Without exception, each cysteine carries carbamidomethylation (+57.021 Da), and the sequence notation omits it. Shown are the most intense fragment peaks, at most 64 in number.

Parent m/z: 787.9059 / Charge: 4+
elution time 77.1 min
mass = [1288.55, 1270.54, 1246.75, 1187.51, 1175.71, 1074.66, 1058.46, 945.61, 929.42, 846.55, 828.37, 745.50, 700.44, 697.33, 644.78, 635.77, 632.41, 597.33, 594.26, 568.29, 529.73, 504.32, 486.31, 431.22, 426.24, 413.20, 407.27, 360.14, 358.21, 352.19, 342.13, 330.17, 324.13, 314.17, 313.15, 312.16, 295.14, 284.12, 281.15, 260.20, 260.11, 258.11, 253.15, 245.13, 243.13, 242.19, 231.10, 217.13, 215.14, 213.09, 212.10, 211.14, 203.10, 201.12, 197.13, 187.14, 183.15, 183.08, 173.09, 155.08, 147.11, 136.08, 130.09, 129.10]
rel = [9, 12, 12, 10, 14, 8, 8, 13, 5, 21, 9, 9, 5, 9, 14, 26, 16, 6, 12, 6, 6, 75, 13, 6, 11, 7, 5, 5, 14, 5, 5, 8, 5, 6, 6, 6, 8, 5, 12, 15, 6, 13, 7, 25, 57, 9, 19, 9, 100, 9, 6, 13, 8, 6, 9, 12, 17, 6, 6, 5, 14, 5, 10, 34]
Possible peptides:
* LEAGMPLYGHEMTEETLATEVTLKPFIK | 90%
Modifications: none
Error: +2.3 ppm
Explained intensity: 74%
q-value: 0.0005
Organism: Treponema denticola
Residues whose order the peaks leave open: L1-E2, G4-L17
Ions assigned:
129.10 → y1-H2O
130.09 → y1-NH3
136.08 → immonium Y
147.11 → y1
155.08 → int(AT-H2O)
173.09 → int(AT)
183.15 → int(PL-CO)
201.12 → int(VT)
203.10 → int(TE-CO)
211.14 → int(PL)
213.09 → int(TE-H2O)
215.14 → a2
217.13 → int(PF-CO)
231.10 → int(TE)
242.19 → y2-H2O
243.13 → b2
245.13 → int(PF)
258.11 → int(EAG)
260.11 → int(AGM)
260.20 → y2
312.16 → int(TEV-H2O)
314.17 → b3
330.17 → int(TEV)
342.13 → int(TEE-H2O)
358.21 → int(PFI)
360.14 → int(TEE)
407.27 → y3
431.22 → int(TEVT)
486.31 → y4-H2O
504.32 → y4
568.29 → int(PLYGH)
632.41 → y5
697.33 → int(PLYGHE)
745.50 → y6
846.55 → y7
945.61 → y8
1074.66 → y9
1175.71 → y10
1246.75 → y11

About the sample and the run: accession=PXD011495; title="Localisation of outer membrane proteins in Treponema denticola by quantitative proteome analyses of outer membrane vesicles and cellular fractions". The sample originates from Treponema denticola ATCC 35405. Recorded for this sample: strain: ATCC 35405. Cleavage enzyme: trypsin. Spectra were recorded on Q Exactive using HCD fragmentation.